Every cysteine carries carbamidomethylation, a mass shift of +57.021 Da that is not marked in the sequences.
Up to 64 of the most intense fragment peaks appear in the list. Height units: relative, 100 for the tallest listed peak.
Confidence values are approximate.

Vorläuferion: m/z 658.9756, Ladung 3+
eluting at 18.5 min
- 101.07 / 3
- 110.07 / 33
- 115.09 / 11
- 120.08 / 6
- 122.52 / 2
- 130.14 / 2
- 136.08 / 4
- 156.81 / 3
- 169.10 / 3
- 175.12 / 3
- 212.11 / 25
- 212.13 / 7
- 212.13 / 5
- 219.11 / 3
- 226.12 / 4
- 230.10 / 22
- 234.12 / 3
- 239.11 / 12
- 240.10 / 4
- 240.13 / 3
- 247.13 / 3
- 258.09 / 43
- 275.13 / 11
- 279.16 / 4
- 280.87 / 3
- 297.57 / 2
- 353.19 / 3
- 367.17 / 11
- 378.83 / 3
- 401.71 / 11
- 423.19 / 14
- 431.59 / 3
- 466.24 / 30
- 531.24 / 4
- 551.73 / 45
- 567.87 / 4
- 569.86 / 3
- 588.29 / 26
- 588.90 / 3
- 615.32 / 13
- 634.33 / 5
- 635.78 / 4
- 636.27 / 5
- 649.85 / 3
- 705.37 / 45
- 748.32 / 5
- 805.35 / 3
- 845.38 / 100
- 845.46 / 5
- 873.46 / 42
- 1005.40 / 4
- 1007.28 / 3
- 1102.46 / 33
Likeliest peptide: THQVPAAPAPCPCPVCGR
How sure: 99%
Other contenders: none
PTMs: only the fixed ones
Precursor error: +1.4 ppm
Matched intensity: 78%
Precursor neutral mass: 1973.905 Da
What each peak is:
y7: 845.38
b7: 705.37
y9^2: 551.73
int. PC: 258.09
b9: 873.46
y9: 1102.46
imm(H): 110.07
b4: 466.24
y5: 588.29
int. PC-CO: 230.10
y7^2: 423.19
b2: 239.11
b8^2: 401.71
b3: 367.17
a9: 845.46
y6: 748.32
b6: 634.33
y8: 1005.40
y11^2: 635.78
int. PAA: 240.13
y1: 175.12
int. PA: 169.10
imm(Q): 101.07
b7^2: 353.19

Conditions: The biological source of the sample is Homo sapiens. Sample conditions: strain: U2OS; material: cells; method: Q Exactive HF; fraction: F5. Digestion was done with trypsin. MS/MS fragmentation: HCD.